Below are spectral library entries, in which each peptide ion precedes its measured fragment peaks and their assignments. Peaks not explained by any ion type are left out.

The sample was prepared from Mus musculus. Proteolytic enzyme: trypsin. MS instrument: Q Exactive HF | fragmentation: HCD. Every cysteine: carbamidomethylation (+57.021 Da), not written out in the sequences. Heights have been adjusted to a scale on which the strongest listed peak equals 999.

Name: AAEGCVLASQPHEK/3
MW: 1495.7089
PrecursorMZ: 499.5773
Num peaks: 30
143.082 440 b2
147.113 190 y1
173.092 92 AE-CO internal
201.087 97 AE internal
216.098 57 SQ internal
218.060 223 GC internal
226.119 127 QP internal
232.111 148 CV-CO internal
235.119 224 PH internal
258.108 54 AEG internal
258.145 337 y2-H2O
260.107 153 CV internal
276.156 181 y2
317.128 184 GCV internal
329.092 377 EGC-H2O internal
347.103 265 EGC internal
364.162 104 PHE internal
413.215 143 y3
455.244 78 y8(2+)
492.258 92 y4-H2O
510.267 999 y4
588.245 70 b6
620.316 62 y5-H2O
621.303 93 y5-NH3
725.358 575 y6
778.385 69 y7-H2O
796.396 850 y7
891.463 58 y8-H2O
909.480 597 y8
1008.555 131 y9
Chance of being right: 0.99

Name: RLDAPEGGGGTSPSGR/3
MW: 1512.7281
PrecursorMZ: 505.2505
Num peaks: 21
175.119 102 y1
200.104 88 y4-NH3(2+)
208.616 257 y4(2+)
277.158 113 b5(2+)
322.162 155 y7-H2O(2+)
385.219 348 b3
398.700 135 b8(2+)
416.225 999 y4
456.256 954 b4
503.257 668 y5
604.306 205 y6
654.353 90 a6
661.326 145 y7
682.354 378 b6
718.345 117 y8
739.374 220 b7
775.367 165 y9
814.378 171 y10-H2O
832.393 221 y10
853.416 120 b9
910.436 181 b10
Chance of being right: 0.99

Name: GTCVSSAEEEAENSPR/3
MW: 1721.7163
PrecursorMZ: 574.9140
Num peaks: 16
159.077 180 b2
175.119 265 y1
237.124 209 y4(2+)
255.146 123 y2-NH3
272.172 398 y2
301.097 354 b3-H2O
319.107 121 b3
359.203 214 y3
418.176 127 b4
456.222 168 y4-NH3
473.246 808 y4
602.291 743 y5
673.327 999 y6
802.367 557 y7
921.363 137 b9
931.411 340 y8
Chance of being right: 0.99

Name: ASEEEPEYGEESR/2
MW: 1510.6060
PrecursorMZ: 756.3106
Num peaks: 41
141.066 60 b2-H2O
159.077 45 b2
175.119 23 y1
189.087 15 SE-CO internal
199.072 39 SE-H2O internal
199.108 15 EP-CO internal
209.092 17 EP-H2O internal
217.082 52 SE internal
227.103 60 EP internal
231.098 27 EE-CO internal
241.082 86 EE-H2O internal
259.093 132 EE internal
262.151 80 y2
270.109 126 b3-H2O
288.119 41 b3
328.115 21 SEE-H2O internal
346.125 54 SEE internal
370.124 39 EEE-H2O internal
388.136 56 EEE internal
389.166 13 a4
391.194 32 y3
399.151 53 b4-H2O
417.161 76 b4
475.169 22 SEEE internal
483.713 80 y8(2+)
518.210 20 a5
520.237 18 y4
528.194 36 b5-H2O
546.204 28 b5
577.258 145 y5
603.749 11 y10-H2O(2+)
740.321 157 y6
869.361 47 y7
948.404 21 y8-H2O
949.393 17 y8-NH3
966.417 999 y8
1077.445 34 y9-H2O
1095.459 109 y9
1206.492 14 y10-H2O
1224.500 73 y10
1353.542 19 y11
Chance of being right: 0.99

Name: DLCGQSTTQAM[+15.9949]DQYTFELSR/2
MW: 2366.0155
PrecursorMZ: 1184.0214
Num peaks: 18
175.119 282 y1
201.123 298 a2
262.151 718 y2
346.117 881 CGQ internal
375.234 852 y3
389.148 264 b3
504.277 999 y4
574.233 281 b5
651.345 479 y5
661.262 349 b6
752.393 883 y6
1043.510 608 y8
1158.537 423 y9
1305.579 461 y10
1312.623 446 y11-CH4SO
1376.613 883 y11
1605.712 435 y13
1793.794 599 y15
Chance of being right: 0.99